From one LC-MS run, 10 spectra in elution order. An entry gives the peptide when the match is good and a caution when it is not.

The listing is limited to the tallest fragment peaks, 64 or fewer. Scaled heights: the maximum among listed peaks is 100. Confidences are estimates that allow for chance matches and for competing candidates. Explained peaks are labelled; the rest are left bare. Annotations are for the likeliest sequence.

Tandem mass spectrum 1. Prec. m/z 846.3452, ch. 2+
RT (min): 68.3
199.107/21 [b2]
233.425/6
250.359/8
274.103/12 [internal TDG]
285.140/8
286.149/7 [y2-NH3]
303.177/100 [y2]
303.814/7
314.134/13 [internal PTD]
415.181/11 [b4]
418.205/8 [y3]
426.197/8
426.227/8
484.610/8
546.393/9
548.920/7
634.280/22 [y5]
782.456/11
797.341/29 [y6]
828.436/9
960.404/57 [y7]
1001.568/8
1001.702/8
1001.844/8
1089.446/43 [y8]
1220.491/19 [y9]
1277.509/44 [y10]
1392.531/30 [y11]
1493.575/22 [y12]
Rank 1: TPTDGMEYYSEDQR, probability 0.99
Formula: C70H102N18O29S

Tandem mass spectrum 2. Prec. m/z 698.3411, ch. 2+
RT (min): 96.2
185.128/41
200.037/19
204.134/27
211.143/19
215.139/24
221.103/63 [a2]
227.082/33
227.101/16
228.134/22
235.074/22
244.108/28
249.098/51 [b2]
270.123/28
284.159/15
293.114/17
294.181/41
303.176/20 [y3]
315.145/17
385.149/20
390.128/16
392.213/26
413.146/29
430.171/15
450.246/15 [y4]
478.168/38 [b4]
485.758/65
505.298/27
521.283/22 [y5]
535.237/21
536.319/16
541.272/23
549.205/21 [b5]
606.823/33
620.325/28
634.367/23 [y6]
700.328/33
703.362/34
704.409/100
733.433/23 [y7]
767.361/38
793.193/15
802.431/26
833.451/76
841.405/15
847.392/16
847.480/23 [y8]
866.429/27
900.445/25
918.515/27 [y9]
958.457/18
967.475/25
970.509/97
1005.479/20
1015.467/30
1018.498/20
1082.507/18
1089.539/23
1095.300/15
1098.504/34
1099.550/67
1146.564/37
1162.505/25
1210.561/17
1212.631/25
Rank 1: (-17.03)-QHNDANVLAFGAR, probability 0.99
Formula: C60H90N20O19
Probable second peptide in the scan: WGADTVM(+15.99)DLSTGK (2+), giving y2 = 204.134; b2 = 244.108; b3 = 315.145; y4 = 392.213; b4 = 430.171; y5 = 505.298; y6 = 620.325; y7 = 767.361; y8 = 866.429; y9 = 967.475; y10 = 1082.507; y12 = 1210.561

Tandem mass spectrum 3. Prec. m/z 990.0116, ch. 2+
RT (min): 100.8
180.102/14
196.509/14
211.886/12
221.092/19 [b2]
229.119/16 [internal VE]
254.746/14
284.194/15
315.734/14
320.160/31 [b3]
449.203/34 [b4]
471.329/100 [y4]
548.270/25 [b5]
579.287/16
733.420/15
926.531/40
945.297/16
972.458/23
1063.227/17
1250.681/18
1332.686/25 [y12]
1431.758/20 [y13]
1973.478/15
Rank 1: YGVEVVQEM(+15.99)ATGIDPVKK, probability 0.90
Formula: C87H143N21O29S

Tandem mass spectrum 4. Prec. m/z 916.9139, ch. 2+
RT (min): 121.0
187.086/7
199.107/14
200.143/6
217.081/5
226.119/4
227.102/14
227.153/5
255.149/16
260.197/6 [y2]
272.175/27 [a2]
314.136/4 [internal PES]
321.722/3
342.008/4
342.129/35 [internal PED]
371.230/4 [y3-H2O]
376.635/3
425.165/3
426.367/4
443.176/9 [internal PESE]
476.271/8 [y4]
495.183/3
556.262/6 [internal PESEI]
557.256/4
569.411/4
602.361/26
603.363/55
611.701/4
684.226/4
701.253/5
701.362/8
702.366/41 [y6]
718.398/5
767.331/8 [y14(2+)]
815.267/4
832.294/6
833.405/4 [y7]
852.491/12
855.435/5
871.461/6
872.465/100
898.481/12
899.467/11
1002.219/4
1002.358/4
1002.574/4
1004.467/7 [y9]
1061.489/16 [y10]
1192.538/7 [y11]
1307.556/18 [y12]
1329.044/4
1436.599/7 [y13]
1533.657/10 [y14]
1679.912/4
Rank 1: WLPEDMGGNMPESEIK, probability 0.99
Formula: C79H121N19O27S2

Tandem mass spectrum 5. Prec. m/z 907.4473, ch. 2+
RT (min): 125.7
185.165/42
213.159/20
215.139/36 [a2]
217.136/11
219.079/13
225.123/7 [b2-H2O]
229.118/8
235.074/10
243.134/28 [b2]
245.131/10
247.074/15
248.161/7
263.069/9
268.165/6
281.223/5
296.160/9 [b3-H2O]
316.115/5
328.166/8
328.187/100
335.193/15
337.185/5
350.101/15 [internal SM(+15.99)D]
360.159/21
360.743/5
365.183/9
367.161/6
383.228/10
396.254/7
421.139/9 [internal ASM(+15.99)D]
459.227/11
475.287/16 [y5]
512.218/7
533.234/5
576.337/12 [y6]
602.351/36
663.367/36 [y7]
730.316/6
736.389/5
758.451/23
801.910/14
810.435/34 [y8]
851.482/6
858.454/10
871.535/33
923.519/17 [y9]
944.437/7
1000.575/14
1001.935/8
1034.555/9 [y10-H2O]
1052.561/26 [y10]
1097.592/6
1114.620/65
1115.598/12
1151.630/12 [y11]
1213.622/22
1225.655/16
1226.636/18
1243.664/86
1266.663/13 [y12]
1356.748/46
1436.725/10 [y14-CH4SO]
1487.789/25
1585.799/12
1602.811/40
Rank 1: ELASM(+15.99)DVEIFSTGGTLK, probability 0.99
Formula: C78H128N18O29S

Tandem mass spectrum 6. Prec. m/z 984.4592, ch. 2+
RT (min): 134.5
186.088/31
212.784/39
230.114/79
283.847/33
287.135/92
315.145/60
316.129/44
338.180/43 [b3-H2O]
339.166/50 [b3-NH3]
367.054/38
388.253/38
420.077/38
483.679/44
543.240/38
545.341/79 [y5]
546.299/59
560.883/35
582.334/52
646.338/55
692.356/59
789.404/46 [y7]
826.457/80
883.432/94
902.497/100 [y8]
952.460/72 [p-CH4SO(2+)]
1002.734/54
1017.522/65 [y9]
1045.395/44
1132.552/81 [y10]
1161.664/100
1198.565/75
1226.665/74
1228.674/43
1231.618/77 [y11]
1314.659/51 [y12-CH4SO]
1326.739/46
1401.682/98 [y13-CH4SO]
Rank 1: QNIM(+15.99)SM(+15.99)VDDIEDLTGVR, probability 0.90
Formula: C79H134N22O32S2

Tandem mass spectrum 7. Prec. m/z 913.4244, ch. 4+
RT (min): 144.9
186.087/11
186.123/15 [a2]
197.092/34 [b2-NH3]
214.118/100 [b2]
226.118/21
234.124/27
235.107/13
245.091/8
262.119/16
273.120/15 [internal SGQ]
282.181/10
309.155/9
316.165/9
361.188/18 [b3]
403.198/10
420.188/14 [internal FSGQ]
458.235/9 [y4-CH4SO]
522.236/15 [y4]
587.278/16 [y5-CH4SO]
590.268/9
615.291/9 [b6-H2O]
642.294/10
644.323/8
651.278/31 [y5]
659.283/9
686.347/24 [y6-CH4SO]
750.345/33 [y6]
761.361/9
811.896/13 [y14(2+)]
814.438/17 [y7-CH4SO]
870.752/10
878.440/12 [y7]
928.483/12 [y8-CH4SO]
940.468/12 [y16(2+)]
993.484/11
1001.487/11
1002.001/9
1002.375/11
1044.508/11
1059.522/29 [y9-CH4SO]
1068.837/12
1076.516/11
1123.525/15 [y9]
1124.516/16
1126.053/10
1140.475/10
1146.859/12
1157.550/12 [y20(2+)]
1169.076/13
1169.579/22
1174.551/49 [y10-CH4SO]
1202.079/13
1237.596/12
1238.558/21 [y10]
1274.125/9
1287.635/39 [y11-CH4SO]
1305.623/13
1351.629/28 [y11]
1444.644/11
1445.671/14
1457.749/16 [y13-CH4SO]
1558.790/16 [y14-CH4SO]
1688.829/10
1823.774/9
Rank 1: VNFSGQFFDAHSYGVDKETGIIDMNKVEEM(+15.99)AR, probability 0.90
Formula: C159H240N42O53S2

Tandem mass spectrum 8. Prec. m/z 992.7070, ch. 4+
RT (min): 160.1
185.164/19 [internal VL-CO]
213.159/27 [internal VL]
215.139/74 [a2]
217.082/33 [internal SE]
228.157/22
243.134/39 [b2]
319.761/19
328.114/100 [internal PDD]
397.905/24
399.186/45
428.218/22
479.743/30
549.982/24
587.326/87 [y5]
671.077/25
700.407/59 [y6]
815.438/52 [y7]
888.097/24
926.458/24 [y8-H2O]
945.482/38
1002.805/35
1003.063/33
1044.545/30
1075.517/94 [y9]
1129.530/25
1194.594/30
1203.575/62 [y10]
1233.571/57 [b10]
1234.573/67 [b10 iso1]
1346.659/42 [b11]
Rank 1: ELIAENRYDEISEEMM(+15.99)PDDVLQQQMEDLGQQVR, probability 0.45 or ELIAENRYDEISEEM(+15.99)MPDDVLQQQMEDLGQQVR, probability 0.45

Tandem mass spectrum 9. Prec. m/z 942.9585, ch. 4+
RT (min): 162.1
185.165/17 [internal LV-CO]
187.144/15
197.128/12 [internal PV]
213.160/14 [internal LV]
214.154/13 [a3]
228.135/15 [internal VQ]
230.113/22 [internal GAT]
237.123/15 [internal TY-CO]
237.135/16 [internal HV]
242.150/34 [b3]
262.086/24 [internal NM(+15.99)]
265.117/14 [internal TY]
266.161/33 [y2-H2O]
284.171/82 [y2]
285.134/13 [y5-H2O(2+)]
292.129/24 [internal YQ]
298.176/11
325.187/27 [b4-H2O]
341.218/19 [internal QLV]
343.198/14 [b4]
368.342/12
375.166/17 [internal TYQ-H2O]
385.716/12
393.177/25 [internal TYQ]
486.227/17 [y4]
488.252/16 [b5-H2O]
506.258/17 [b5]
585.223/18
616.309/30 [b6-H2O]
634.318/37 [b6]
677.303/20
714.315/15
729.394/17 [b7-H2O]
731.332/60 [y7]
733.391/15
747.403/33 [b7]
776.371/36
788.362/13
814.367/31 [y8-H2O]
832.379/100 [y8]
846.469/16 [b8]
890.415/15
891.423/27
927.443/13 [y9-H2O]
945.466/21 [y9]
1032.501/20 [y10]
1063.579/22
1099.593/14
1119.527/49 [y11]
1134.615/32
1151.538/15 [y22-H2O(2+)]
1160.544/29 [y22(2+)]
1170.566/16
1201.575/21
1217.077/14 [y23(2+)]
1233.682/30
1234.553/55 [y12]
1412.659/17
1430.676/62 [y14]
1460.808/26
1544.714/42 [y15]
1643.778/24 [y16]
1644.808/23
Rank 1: IGATYQLVQNM(+15.99)TLGATYFHVNPVDSSLTGSTSDHK, probability 0.99
Formula: C164H254N44O56S

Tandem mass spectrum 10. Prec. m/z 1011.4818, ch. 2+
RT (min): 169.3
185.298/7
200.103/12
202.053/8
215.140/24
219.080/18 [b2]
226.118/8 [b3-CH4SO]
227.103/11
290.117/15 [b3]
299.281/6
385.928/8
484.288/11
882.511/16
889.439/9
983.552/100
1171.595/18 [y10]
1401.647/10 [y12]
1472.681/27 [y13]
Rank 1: AM(+15.99)AFLADDFYMGLSQAVR, probability 0.90
Formula: C90H136N22O27S2

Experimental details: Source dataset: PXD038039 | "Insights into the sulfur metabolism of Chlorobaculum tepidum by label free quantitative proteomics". This one is from Chlorobaculum tepidum TLS. Sample details: material: whole cell lysate; time: 20 hours post incubation. Digestion enzyme: trypsin. Fragmentation type: HCD.